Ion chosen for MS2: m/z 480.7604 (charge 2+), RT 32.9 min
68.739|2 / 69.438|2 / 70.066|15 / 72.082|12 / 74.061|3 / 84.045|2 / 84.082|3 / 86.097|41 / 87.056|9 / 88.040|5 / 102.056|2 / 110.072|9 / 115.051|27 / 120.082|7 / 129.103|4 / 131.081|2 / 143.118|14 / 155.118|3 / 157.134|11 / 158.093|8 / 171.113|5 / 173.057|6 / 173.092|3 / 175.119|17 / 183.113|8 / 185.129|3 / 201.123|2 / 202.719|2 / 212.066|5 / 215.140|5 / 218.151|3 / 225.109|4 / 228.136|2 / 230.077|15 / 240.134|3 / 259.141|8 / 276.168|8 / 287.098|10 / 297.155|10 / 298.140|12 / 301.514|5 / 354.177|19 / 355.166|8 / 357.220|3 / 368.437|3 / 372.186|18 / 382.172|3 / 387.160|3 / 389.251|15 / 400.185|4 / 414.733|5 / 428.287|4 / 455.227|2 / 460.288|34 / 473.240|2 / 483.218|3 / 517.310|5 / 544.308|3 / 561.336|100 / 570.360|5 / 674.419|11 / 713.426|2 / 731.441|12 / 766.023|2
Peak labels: 175.119 = y1 +R; 276.168 = y2 +T; 389.251 = y3 +L; 460.288 = y4 +A; 561.336 = y5 +T; 674.419 = y6 +L; 731.441 = y7 +G; 115.051 = b2 +GG; 230.077 = b3 +D; 287.098 = b4 +G; 400.185 = b5 +L; 158.093 = y1-NH3; 259.141 = y2-NH3; 544.308 = y5-NH3; 713.426 = y7-H2O; 357.220 = y7-H2O 2+; 414.733 = y8-H2O 2+; 212.066 = b3-H2O; 382.172 = b5-H2O; 483.218 = b6-H2O; 87.056 = a2; 372.186 = a5; 143.118 = int(GL-CO); 157.134 = int(AL-CO); 171.113 = int(GL); 173.057 = int(GD); 173.092 = int(TA); 185.129 = int(AL); 215.140 = int(LT); 74.061 = imm. T; 86.097 = imm. L/I; 88.040 = imm. D
Hits:
  GGDGLTALTR	99%
Mods: none; Calculated mass: 959.5036 Da; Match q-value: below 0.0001

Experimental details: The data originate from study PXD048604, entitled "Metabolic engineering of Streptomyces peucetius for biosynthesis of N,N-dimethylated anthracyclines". Sample: Streptomyces peucetius subsp. caesius. Proteolysis: trypsin. Instrument: Q Exactive HF; fragmentation: HCD.